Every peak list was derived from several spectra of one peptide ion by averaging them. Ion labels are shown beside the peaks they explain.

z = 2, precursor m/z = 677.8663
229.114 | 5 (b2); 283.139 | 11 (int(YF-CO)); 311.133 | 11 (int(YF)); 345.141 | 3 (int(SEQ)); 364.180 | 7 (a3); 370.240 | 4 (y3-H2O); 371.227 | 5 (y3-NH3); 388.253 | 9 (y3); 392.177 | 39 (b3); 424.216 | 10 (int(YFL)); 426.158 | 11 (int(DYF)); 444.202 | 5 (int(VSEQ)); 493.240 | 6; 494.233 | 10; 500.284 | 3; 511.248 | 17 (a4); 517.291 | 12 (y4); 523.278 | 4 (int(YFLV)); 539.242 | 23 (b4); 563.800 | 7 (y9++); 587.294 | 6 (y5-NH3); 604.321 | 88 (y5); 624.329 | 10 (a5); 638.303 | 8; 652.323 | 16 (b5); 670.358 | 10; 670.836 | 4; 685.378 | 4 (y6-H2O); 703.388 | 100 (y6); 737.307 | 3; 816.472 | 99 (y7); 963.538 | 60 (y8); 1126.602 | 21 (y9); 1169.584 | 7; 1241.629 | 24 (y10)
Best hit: IDYFLVSEQLK, 99%
Mods: none
Elemental formula: C64H99N13O19
Calculated mass: 1353.7180 Da
Bond coverage: 8 of 10

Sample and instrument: The analysed material came from Zea mays. Fragmentation: CID.